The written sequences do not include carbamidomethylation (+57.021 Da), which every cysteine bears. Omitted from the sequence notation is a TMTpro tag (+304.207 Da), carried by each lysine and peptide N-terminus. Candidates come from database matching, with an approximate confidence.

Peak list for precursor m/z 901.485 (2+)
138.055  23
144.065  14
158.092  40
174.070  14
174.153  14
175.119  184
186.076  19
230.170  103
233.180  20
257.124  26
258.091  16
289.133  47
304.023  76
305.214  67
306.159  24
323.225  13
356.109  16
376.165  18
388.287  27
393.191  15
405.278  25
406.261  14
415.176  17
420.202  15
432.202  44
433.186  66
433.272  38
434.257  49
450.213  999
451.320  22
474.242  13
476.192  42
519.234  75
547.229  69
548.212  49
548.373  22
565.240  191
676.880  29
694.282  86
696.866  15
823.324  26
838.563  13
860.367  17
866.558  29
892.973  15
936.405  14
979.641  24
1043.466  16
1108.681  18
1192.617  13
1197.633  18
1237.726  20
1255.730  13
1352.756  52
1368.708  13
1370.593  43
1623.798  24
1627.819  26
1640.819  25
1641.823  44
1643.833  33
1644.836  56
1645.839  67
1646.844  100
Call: EKIEEN(+0.98)GSMR - 99%
Modifications: deamidation on N6
Molecular formula: C63[13C]14H130N16[15N]4O26S
Matched intensity: 66%
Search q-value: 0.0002
Precursor neutral mass: 1800.955 Da
Order taken from the database: none
Ion assignments: {"158.09": "y1-NH3", "175.12": "y1", "289.13": "y2-NH3", "305.21": "intact tag", "306.16": "y2", "376.17": "y3-NH3", "393.19": "y3", "406.26": "a1", "432.20": "y4-H2O", "433.19": "y4-NH3", "434.26": "b1", "450.21": "y4", "547.23": "y5-H2O", "548.21": "y5-NH3", "565.24": "y5", "676.88": "b6^2+", "694.28": "y6", "823.32": "y7", "838.56": "a2", "866.56": "b2", "892.97": "p-NH3^2+", "936.41": "y8", "979.64": "b3", "1108.68": "b4", "1237.73": "b5", "1352.76": "b6", "1368.71": "y9"}

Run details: Origin (species): Rattus norvegicus. Sample details: strain: Wistar (RjHan:WI), male; material: liver; fraction: 2. Digestion of the proteins employed trypsin. Spectra from Q Exactive HF, fragmentation method HCD.